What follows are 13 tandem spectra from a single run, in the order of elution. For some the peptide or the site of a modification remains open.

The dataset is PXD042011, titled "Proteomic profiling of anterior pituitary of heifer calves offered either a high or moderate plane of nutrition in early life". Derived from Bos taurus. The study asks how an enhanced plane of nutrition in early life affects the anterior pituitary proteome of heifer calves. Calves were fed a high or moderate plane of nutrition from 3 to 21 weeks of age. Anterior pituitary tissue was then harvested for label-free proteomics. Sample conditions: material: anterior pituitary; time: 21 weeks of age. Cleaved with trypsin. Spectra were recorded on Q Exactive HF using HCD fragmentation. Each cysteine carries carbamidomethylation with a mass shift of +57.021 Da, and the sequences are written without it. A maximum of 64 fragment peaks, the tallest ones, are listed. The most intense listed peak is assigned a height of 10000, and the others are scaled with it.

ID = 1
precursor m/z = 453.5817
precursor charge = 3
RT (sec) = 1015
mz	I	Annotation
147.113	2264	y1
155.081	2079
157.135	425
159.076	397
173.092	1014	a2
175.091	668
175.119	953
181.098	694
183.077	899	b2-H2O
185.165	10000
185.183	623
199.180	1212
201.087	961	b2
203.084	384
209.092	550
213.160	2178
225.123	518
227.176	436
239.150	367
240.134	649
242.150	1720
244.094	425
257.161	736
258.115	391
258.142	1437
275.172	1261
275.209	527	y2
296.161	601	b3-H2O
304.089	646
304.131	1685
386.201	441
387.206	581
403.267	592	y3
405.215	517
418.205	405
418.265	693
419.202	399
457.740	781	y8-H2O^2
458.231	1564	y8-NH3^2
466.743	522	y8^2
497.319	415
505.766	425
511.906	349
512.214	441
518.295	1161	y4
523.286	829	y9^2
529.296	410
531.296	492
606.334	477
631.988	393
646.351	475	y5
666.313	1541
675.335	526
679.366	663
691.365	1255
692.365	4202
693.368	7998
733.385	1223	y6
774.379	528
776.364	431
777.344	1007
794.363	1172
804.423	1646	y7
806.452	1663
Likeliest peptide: EALLQASQDQKK [99%]
Mods: none | Precursor mass error: +2.3 ppm | Observed mass: 1357.723 Da | Order not fixed by the main ion series: E1-A2

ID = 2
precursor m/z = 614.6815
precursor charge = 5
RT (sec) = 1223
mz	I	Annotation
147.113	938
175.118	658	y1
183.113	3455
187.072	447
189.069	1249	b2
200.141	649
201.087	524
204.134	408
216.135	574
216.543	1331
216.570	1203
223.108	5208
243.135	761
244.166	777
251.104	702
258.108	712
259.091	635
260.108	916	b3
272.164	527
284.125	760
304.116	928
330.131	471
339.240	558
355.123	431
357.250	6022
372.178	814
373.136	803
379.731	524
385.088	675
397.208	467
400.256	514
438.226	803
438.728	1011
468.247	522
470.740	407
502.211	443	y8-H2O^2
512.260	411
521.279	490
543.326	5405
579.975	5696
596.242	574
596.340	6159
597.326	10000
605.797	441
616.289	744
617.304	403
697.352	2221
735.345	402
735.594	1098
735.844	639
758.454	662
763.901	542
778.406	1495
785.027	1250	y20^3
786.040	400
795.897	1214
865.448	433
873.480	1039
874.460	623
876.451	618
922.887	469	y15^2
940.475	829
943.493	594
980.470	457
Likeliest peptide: MGAEEAKPPEGKGEWAHSRQEEEEMAR [60%]
Observed mass: 3068.371 Da

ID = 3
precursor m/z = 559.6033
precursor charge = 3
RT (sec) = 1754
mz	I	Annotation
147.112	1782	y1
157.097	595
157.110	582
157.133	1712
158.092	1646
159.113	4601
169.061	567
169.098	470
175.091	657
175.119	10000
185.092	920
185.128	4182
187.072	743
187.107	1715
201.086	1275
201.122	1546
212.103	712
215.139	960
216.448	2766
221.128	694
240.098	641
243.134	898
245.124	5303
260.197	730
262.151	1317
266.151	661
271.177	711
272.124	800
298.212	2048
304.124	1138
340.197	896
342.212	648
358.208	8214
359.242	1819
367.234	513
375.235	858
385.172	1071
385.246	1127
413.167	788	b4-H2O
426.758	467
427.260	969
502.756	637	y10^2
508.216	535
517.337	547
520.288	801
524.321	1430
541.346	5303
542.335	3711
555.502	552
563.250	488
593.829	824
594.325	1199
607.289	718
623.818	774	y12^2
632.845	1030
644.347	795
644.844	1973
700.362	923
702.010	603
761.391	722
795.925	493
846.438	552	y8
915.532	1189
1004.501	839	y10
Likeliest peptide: ESDVLESASSHSLSTK [90%]
Mods: none | Precursor mass error: -1.2 ppm | Observed mass: 1675.788 Da | Order not fixed by the main ion series: E1-V4, L5-E6, S7-A8, S9-T15

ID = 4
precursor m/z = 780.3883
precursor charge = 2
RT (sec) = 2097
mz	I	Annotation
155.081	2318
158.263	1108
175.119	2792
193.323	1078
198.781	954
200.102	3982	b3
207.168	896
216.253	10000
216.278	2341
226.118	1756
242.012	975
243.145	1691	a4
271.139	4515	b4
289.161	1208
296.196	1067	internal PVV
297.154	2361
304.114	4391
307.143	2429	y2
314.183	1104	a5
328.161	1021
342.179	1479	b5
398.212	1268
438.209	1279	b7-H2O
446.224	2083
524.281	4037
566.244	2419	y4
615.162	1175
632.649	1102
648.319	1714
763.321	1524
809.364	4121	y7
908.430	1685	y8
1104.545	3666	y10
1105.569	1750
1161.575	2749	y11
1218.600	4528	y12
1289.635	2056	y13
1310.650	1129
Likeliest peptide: AGAAAGGPVVSGVCVCK [99%]
Mods: only the fixed ones | Precursor mass error: +1.6 ppm | Observed mass: 1558.762 Da | Order not fixed by the main ion series: A1-A3, P8-V9, S11-V13, C14-V15, C16-K17

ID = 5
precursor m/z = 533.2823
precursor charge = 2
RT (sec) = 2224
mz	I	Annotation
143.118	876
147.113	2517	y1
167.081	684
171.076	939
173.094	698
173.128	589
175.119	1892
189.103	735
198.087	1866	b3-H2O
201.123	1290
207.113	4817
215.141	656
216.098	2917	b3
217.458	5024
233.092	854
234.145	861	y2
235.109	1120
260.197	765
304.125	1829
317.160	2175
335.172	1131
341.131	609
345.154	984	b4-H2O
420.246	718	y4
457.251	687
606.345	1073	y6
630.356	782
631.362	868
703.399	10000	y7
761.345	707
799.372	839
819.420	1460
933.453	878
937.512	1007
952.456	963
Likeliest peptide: GASFPSVSVSK [99%]
Mods: none | Precursor mass error: -0.2 ppm | Observed mass: 1064.550 Da | Order not fixed by the main ion series: G1-S3, S6-V7, S8-V9

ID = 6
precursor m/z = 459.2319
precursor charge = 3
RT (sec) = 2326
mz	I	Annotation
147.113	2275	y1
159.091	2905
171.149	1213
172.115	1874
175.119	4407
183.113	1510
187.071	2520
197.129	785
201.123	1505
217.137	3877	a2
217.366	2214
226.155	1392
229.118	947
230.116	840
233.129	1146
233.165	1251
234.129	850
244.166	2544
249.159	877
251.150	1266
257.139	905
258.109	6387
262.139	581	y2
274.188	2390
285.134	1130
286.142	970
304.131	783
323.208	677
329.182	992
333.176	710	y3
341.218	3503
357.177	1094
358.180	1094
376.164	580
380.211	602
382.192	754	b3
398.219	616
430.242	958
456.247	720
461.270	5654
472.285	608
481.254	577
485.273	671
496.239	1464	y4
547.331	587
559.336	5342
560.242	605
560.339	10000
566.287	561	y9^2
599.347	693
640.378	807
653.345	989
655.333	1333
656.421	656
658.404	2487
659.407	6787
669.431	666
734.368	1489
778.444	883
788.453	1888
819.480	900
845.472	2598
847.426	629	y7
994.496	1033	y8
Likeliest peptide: MLHFLTHYADK [90%]
Mods: none | Precursor mass error: -1.1 ppm | Observed mass: 1374.674 Da | Order not fixed by the main ion series: M1-L2, L5-H7
Likely interfering peptide: AGEVVWVR, 2+, precursor 458.26. Ions: y1 175.119, b3 258.109, y2 274.188, b4 357.177, b5 456.247, y4 559.336, y5 658.404

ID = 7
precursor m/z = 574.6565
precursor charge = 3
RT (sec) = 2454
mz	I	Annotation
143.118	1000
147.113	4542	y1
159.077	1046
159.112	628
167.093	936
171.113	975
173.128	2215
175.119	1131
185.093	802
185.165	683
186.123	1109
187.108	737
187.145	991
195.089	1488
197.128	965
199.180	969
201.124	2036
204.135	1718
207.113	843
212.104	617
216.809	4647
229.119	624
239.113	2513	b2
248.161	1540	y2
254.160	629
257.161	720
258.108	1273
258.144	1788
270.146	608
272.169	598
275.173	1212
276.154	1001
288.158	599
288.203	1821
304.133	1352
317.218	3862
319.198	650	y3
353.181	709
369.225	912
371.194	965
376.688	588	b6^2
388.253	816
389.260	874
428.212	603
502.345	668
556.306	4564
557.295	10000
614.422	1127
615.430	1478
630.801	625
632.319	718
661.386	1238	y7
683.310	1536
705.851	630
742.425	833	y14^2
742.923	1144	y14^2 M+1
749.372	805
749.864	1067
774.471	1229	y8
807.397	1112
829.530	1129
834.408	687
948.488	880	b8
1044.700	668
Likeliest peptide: THELRDPVLSAAIATK [90%]
Mods: none | Precursor mass error: +0.3 ppm | Observed mass: 1720.948 Da | Order not fixed by the main ion series: T1-H2, E3-D6, P7-V8, S10-I13

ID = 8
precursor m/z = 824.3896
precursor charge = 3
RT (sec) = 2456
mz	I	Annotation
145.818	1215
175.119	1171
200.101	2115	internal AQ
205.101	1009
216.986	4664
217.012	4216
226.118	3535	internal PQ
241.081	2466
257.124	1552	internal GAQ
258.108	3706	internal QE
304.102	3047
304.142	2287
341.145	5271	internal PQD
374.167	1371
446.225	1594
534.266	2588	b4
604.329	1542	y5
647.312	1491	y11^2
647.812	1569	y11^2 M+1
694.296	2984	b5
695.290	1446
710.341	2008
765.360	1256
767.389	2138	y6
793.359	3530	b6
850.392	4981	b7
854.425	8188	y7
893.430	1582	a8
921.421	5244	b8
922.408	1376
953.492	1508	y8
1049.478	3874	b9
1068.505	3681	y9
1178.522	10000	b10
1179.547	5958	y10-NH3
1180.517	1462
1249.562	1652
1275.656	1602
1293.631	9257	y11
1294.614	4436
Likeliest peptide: RVYDCVGAQEPQDVSYENTLK [99%]
Mods: only the fixed ones | Precursor mass error: +1.4 ppm | Observed mass: 2470.147 Da | Order not fixed by the main ion series: R1-D4, P11-Q12, E17-K21

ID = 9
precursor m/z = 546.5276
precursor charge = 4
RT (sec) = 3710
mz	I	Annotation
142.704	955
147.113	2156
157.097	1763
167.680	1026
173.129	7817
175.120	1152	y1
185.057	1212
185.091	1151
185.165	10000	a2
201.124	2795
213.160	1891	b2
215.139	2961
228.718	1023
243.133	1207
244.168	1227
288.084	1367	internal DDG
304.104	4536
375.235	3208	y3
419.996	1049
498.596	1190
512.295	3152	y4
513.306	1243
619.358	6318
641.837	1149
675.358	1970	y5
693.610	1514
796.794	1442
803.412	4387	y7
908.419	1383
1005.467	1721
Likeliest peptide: LVDDGIDRVSFYGAYHSLR [90%]
Mods: none | Precursor mass error: +0.3 ppm | Observed mass: 2182.081 Da | Order not fixed by the main ion series: L1-V2, D3-Y12, G13-A14, S17-L18

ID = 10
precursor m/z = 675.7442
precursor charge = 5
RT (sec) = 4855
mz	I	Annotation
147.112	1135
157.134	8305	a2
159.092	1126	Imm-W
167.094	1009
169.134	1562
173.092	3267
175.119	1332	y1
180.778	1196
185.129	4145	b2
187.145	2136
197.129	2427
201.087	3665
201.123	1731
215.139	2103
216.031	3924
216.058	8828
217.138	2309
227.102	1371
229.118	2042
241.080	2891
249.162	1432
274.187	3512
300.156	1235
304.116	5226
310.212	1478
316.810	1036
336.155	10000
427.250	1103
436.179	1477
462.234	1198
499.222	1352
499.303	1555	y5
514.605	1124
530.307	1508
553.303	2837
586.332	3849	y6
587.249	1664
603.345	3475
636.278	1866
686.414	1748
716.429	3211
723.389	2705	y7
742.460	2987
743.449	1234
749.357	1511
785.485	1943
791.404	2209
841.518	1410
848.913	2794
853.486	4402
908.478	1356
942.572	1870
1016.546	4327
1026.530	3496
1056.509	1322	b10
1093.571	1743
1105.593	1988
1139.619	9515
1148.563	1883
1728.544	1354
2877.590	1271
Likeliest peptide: ALAYQHSPSTYIDLAVDEHGLWAIHSGPGIR [60%]
Observed mass: 3373.685 Da

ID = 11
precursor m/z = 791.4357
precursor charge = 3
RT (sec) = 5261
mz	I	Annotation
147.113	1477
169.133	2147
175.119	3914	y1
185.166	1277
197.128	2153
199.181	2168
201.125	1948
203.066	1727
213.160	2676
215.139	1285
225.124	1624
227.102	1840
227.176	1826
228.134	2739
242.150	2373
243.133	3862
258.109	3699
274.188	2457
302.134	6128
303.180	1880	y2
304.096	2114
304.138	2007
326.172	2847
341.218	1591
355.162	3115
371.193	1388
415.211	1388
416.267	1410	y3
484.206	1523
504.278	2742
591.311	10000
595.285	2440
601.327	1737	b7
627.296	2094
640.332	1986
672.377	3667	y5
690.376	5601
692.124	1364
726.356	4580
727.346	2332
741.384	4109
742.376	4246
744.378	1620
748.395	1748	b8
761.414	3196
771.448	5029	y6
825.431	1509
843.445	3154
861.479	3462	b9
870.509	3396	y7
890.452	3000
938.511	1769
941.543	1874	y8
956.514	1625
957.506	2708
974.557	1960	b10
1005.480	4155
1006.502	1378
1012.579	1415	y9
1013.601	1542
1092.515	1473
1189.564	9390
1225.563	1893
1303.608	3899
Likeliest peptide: KGAGSSIFILEQEAAVVQQIQR [99%]
Mods: none | Precursor mass error: -0.3 ppm | Observed mass: 2371.285 Da | Order not fixed by the main ion series: K1-I7, E11-E13

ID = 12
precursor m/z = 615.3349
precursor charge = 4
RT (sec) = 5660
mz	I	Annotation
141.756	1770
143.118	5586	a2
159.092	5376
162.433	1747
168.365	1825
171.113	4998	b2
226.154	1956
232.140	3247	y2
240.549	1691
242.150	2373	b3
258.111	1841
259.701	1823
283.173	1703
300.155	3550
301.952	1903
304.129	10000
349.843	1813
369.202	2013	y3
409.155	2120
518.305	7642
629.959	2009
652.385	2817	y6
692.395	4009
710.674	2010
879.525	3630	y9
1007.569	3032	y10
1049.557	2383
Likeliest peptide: LGAAGEAQQAALEQLQGAVGLLHGR [90%]
Mods: none | Precursor mass error: +0.7 ppm | Observed mass: 2457.310 Da | Order not fixed by the main ion series: L1-G2, A4-L15, G17-V19, G20-L22, G24-R25

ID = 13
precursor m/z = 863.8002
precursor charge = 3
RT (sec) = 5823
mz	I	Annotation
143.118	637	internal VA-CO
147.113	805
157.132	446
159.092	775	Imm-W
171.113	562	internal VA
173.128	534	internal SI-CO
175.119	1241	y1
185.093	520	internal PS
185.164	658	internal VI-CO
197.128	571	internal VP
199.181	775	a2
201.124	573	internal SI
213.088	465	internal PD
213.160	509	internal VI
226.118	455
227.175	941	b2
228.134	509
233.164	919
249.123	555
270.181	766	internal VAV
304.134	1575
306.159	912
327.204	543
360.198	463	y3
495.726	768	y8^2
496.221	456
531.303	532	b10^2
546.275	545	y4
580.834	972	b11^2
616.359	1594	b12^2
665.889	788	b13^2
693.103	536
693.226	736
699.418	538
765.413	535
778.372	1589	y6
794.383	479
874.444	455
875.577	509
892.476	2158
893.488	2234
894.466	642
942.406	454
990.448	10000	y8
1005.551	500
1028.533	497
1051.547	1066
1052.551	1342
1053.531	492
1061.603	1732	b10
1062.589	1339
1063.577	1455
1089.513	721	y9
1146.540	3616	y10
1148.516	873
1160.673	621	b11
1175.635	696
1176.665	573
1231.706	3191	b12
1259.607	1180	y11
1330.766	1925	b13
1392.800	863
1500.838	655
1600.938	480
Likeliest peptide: LLLAHPSITDVAVIGVPDMTWGQR [99%]
Mods: none | Precursor mass error: +0.1 ppm | Observed mass: 2588.379 Da | Order not fixed by the main ion series: L3-D10, P17-D18, M19-T20, G22-Q23